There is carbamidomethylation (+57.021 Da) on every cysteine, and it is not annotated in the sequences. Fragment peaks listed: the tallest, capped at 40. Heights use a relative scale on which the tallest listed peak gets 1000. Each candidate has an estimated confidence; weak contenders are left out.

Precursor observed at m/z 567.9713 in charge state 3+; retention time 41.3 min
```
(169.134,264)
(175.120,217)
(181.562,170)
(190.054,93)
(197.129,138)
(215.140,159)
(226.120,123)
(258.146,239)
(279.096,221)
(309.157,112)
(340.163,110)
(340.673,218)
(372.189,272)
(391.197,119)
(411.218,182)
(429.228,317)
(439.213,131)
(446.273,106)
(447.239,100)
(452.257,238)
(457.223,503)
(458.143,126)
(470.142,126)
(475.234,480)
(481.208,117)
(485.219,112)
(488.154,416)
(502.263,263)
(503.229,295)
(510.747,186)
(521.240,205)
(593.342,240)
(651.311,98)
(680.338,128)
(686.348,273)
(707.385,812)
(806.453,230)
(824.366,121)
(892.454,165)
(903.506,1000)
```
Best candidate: SK(ac)NPQTTPVNFTK(ac)R
Certainty: 90%
PTMs: acetylation on K2 and acetylation on K13 | Mass error: +4.4 ppm | Intensity explained: 47% | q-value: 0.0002 | Protein's organism: Saccharomyces cerevisiae | Measured neutral mass: 1700.892 Da | Residues whose order the peaks leave open: S1-K2, P4-T7, T12-K13
Fragment ions:
175.120,y1
446.273,y3
593.342,y4
707.385,y5
806.453,y6
903.506,y7
452.257,y7++
258.146,b2
372.189,b3
226.120,b4-H2O++
680.338,b6-H2O
340.673,b6-H2O++
391.197,b7-H2O++
169.134,int. PV-CO
197.129,int. PV
340.163,int. NPQ

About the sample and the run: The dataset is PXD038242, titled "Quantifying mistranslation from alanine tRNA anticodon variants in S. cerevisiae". The sample under study is from Saccharomyces cerevisiae. The sample: material: cells; medium: medium lacking leucine and uracil. Proteins were digested with trypsin. Note that the data were acquired on Orbitrap Eclipse with HCD fragmentation.